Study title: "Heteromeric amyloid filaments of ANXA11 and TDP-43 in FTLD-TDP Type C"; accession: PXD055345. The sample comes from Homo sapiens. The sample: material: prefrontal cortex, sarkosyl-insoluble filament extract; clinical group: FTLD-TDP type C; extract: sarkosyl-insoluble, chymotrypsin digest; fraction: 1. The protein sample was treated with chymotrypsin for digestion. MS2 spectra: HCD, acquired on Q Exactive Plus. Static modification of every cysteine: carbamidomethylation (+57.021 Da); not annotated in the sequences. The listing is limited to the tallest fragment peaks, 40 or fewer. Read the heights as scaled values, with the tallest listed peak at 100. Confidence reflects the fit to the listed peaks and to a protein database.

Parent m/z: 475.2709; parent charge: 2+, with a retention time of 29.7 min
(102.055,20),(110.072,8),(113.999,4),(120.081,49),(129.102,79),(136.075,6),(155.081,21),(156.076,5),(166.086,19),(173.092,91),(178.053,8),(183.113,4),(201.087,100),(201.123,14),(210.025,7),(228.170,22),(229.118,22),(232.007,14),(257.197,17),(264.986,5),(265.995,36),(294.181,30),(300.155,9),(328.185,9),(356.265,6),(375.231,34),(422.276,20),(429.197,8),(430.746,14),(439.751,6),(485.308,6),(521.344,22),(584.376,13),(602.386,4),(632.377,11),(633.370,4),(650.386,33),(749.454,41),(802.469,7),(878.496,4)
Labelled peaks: 166.086 (y1), 294.181 (y2), 422.276 (y3), 521.344 (y4), 650.386 (y5), 749.454 (y6), 375.231 (y6++), 878.496 (y7), 439.751 (y7++), 201.087 (b2), 300.155 (b3), 429.197 (b4), 632.377 (y5-H2O), 430.746 (y7-H2O++), 173.092 (a2), 201.123 (internal EV-CO), 228.170 (internal VK), 229.118 (internal EV), 257.197 (internal KK), 328.185 (internal VEV), 356.265 (internal VKK), 485.308 (internal EVKK), 102.055 (E immonium), 120.081 (F immonium)
Peptide: AEVEVKKF (confidence 0.99)
Calculated mass: 948.5280 Da | Share of listed intensity explained: 73% | Backbone bonds with an ion: 7 of 7 | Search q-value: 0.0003 | From protein: Major vault protein (MVP, Q14764) | Precursor neutral mass: 948.527 Da | Stretches of unproven order: none